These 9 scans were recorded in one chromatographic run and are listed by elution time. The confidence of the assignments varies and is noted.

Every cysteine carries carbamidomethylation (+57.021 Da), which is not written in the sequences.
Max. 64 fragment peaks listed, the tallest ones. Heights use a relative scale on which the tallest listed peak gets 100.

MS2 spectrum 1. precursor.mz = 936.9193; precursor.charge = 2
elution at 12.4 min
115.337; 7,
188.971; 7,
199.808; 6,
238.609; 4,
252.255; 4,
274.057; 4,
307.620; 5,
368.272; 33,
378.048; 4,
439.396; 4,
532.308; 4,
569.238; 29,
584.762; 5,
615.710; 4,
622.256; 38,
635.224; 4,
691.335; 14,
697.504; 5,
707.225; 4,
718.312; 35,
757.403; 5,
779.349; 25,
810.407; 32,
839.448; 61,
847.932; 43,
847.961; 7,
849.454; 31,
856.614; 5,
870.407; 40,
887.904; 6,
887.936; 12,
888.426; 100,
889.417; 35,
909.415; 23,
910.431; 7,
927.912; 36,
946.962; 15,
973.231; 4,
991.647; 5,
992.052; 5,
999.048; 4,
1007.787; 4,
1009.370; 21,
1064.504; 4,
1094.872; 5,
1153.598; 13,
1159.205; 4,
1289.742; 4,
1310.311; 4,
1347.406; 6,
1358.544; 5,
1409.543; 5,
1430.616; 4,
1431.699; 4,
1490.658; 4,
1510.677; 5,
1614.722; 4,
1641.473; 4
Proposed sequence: S[+79.9663]SPAAKPGSTPSRPSS[+79.9663]AK
How sure: 35%
Lower-ranked matches: S[+79.9663]SPAAKPGSTPSRPS[+79.9663]SAK, 15%
What each peak is (first sequence):
m/z 569.238: y5
m/z 622.256: b6
m/z 779.349: b16-H3PO4++
m/z 887.936: prec-H3PO4++
m/z 909.415: y8
m/z 927.912: prec-H2O++
m/z 1153.598: y12-H3PO4

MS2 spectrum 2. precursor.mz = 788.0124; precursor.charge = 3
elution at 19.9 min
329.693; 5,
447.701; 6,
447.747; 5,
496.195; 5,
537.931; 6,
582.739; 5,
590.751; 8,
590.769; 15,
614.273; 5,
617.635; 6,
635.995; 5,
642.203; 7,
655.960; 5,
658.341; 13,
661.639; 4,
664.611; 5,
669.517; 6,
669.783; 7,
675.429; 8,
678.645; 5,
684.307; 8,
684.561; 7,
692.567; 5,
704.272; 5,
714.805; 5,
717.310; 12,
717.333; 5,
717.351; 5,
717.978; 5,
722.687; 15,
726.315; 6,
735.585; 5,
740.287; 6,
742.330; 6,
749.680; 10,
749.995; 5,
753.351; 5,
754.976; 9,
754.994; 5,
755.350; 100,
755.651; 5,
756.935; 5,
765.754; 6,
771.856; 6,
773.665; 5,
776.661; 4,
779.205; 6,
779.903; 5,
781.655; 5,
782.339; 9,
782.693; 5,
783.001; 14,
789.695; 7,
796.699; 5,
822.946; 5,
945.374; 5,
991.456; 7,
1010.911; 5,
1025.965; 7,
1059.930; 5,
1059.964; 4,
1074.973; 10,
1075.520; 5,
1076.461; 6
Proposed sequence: NVS[+79.9663]QES[+79.9663]LETKEEKPEETPK
How sure: 50%
What each peak is:
m/z 658.341: y11++
m/z 749.995: y18+++
m/z 755.350: prec-H3PO4+++
m/z 782.339: prec-NH3+++
m/z 991.456: y16++
m/z 1025.965: y17-H3PO4++
m/z 1059.930: b17++
m/z 1074.973: y17++

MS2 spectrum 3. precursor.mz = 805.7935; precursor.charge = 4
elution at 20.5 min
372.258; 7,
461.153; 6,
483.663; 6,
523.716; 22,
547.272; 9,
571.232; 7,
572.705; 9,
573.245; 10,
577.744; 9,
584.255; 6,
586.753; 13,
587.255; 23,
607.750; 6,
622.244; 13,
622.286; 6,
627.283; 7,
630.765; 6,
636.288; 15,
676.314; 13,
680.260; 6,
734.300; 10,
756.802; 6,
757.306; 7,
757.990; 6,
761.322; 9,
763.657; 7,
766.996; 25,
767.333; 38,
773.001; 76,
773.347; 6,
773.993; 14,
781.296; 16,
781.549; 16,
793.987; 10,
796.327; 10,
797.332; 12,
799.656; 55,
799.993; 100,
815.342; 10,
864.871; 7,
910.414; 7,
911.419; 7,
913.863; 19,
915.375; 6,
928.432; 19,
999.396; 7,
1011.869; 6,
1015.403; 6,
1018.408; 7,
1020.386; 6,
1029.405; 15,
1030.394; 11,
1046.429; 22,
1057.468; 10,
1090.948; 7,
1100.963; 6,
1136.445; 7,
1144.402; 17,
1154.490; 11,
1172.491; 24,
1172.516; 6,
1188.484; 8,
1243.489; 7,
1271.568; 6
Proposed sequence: HNQGDS[+79.9663]DDDVEETHPMDGNDSDY[+79.9663]DPKK
How sure: 50%
Lower-ranked matches: HNQGDS[+79.9663]DDDVEETHPMDGNDS[+79.9663]DYDPKK, 5%
What each peak is (first sequence):
m/z 372.258: y3
m/z 483.663: b9-H3PO4++
m/z 572.705: y9-NH3++
m/z 781.296: y13++
m/z 1020.386: y17-H2O++
m/z 1029.405: y17++
m/z 1030.394: y8-NH3
m/z 1136.445: y19++
m/z 1144.402: y9-NH3

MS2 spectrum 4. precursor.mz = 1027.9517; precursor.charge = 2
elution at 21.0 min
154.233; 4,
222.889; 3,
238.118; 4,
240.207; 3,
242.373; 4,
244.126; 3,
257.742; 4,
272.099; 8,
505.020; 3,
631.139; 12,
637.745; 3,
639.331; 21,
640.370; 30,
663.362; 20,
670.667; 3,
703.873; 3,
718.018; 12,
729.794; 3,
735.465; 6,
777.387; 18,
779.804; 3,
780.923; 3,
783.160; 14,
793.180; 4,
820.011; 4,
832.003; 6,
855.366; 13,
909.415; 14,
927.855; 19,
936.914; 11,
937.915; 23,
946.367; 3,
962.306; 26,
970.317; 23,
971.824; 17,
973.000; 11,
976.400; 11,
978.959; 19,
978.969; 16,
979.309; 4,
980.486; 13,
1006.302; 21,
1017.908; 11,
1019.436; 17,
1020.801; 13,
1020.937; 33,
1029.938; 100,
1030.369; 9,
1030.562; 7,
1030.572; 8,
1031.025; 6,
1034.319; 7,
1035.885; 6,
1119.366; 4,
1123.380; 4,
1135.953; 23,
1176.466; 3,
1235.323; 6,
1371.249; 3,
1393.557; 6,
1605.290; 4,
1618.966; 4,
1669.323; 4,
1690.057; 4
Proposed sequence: IACKS[+79.9663]PPPESMDTPTSTR
How sure: 45%
Lower-ranked matches: IACKSPPPES[+79.9663]MDTPTSTR, 15%
What each peak is (first sequence):
m/z 639.331: b6-H3PO4
m/z 777.387: y7
m/z 978.959: prec-H3PO4++
m/z 1019.436: prec-NH3++
m/z 1393.557: b12

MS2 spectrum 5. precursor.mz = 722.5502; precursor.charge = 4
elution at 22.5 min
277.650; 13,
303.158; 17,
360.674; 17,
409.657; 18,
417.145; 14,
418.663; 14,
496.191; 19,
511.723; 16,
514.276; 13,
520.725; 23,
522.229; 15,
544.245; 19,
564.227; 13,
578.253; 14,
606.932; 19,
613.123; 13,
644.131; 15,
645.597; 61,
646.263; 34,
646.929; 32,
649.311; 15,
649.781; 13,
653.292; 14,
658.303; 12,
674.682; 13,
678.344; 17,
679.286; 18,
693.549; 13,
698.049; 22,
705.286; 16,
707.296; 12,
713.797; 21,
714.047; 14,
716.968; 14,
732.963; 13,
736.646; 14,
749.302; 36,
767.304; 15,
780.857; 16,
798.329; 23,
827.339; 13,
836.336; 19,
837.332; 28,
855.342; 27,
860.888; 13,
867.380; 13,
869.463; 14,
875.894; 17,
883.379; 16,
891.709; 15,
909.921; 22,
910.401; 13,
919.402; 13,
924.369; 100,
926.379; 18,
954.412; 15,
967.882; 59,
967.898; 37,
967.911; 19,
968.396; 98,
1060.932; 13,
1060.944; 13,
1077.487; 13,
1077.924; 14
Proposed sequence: RATS[+79.9663]PSSSVSGDFDDGHHSVST[+79.9663]PGPSR
How sure: 35%
Lower-ranked matches: RATS[+79.9663]PSSSVSGDFDDGHHSVS[+79.9663]TPGPSR, 20%; RATS[+79.9663]PSSSVSGDFDDGHHS[+79.9663]VSTPGPSR, 15%; RATS[+79.9663]PSSSVSGDFDDGHHSVSTPGPS[+79.9663]R, 5%
What each peak is (first sequence):
m/z 418.663: b8-H2O++
m/z 496.191: b4
m/z 511.723: b10-H2O++
m/z 520.725: b10++
m/z 645.597: y18+++
m/z 649.781: y12++
m/z 658.303: y13-H3PO4++
m/z 698.049: prec-H3PO4++++
m/z 707.296: y13++
m/z 736.646: y21+++
m/z 749.302: b7-H2O
m/z 767.304: b7
m/z 836.336: b8-H2O
m/z 924.369: y17++
m/z 967.882: y18++
m/z 1060.932: y20++

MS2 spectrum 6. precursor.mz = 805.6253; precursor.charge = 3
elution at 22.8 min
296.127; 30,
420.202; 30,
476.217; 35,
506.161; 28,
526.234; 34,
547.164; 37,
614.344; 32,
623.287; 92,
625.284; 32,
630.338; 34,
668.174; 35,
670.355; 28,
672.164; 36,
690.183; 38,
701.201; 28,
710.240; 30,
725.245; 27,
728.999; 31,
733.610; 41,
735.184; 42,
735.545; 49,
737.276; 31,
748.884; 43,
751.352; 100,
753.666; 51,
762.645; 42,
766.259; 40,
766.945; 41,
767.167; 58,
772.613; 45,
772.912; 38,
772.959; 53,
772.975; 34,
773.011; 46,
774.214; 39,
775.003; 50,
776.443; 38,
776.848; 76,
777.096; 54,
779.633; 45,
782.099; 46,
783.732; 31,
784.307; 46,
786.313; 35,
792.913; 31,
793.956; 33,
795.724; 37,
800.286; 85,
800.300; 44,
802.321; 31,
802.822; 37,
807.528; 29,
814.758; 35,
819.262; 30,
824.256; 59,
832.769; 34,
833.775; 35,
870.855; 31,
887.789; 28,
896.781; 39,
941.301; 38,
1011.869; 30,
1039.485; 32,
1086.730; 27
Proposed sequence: YGGDS[+79.9663]DHPSDGETS[+79.9663]VQPM[+15.9949]MTK
How sure: 40%
Lower-ranked matches: YGGDS[+79.9663]DHPSDGET[+79.9663]SVQPM[+15.9949]MTK, 15%; YGGDS[+79.9663]DHPS[+79.9663]DGETSVQPMM[+15.9949]TK, 10%; YGGDS[+79.9663]DHPS[+79.9663]DGETSVQPM[+15.9949]MTK, 10%
What each peak is (first sequence):
m/z 526.234: y4
m/z 547.164: b10-H2O++
m/z 623.287: y5
m/z 751.352: y6
m/z 772.959: prec-H3PO4+++
m/z 774.214: b14-H2O++
m/z 802.321: y14++
m/z 802.822: y14++ isotope
m/z 832.769: b15++
m/z 870.855: y15++
m/z 887.789: b16-H2O++
m/z 896.781: b16++
m/z 1011.869: y17++

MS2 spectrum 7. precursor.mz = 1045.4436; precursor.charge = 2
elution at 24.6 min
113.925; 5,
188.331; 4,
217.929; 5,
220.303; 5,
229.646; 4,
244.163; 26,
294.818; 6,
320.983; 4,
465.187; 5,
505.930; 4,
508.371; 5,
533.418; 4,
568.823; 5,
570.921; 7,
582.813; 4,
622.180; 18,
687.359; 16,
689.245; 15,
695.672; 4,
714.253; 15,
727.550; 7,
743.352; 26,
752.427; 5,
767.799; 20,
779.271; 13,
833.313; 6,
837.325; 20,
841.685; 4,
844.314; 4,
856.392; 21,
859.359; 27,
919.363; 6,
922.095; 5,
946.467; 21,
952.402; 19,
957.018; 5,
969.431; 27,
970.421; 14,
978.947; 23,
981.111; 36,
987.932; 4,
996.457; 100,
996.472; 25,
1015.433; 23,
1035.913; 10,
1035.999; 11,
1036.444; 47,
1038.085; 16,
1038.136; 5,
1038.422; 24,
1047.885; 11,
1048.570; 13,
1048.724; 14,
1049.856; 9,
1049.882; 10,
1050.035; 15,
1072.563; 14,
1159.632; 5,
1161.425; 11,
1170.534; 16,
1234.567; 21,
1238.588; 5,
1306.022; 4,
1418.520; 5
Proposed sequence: S[+79.9663]TPSHGSVSSLNSTGSLS[+79.9663]PK
How sure: 40%
Lower-ranked matches: STPSHGS[+79.9663]VSSLNSTGSLS[+79.9663]PK, 10%; S[+79.9663]TPSHGSVSSLNSTGS[+79.9663]LSPK, 10%
What each peak is (first sequence):
m/z 244.163: y2
m/z 833.313: b8
m/z 952.402: y9-H2O
m/z 970.421: y9
m/z 996.457: prec-H3PO4++
m/z 1036.444: prec-H2O++
m/z 1072.563: y11-H3PO4
m/z 1170.534: y11

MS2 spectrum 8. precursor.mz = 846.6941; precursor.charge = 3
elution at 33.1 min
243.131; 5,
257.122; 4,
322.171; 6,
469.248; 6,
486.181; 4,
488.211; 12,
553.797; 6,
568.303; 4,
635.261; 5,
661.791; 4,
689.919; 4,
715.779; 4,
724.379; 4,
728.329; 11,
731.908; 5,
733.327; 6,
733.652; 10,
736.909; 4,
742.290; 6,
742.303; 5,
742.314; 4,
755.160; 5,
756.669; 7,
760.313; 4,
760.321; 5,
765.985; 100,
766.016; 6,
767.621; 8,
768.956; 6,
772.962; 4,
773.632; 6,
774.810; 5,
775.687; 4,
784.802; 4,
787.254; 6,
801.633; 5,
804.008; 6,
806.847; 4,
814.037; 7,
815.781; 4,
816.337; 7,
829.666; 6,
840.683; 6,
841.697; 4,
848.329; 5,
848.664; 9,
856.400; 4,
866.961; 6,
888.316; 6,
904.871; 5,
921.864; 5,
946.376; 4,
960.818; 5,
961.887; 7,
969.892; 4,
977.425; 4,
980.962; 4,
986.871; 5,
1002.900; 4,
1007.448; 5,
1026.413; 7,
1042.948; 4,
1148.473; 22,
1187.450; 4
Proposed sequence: EIPFNEDPNPNTHSS[+79.9663]GPST[+79.9663]PLK
How sure: 25%
Lower-ranked matches: EIPFNEDPNPNTHSS[+79.9663]GPS[+79.9663]TPLK, 15%; EIPFNEDPNPNTHSSGPS[+79.9663]T[+79.9663]PLK, 10%
What each peak is (first sequence):
m/z 469.248: b4-H2O
m/z 765.985: y20+++
m/z 814.037: prec-H3PO4+++
m/z 840.683: prec-H2O+++
m/z 904.871: y16++
m/z 946.376: y8
m/z 977.425: y18-H3PO4++
m/z 1026.413: y18++
m/z 1148.473: y20++

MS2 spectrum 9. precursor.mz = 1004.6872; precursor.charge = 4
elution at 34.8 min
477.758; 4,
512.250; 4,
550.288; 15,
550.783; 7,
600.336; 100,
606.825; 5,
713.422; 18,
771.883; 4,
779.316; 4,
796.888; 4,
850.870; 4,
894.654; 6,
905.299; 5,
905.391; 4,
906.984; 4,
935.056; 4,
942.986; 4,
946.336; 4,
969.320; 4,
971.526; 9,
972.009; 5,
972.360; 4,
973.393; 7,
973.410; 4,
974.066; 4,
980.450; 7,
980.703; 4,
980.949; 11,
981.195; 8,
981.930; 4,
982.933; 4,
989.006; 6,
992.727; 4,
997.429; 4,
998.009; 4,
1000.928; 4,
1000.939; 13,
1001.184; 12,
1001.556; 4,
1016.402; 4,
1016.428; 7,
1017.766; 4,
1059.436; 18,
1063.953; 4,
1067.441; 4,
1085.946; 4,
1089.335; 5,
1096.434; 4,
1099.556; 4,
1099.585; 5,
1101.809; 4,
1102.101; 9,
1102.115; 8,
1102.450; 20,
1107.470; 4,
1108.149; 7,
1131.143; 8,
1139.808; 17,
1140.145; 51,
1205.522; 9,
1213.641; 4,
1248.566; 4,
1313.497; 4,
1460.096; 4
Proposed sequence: LKNGFPHPEPDCNPSEAAS[+79.9663]EESNSEIEQEIPVEQK
How sure: 20%
Lower-ranked matches: LKNGFPHPEPDCNPS[+79.9663]EAASEESNSEIEQEIPVEQK, 15%; LKNGFPHPEPDCNPSEAASEES[+79.9663]NSEIEQEIPVEQK, 15%; LKNGFPHPEPDCNPSEAASEESNS[+79.9663]EIEQEIPVEQK, 10%
What each peak is (first sequence):
m/z 550.288: y9++
m/z 550.783: b10-NH3++
m/z 600.336: y5
m/z 606.825: y10++
m/z 713.422: y6
m/z 771.883: y13++
m/z 1099.556: y9

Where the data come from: The sample originates from Homo sapiens. Sample conditions: strain: HEK293T; material: cell lysate; extract: TiO2 phosphopeptide enrichment; genotype: GFP only (control). Protein digestion was performed with trypsin.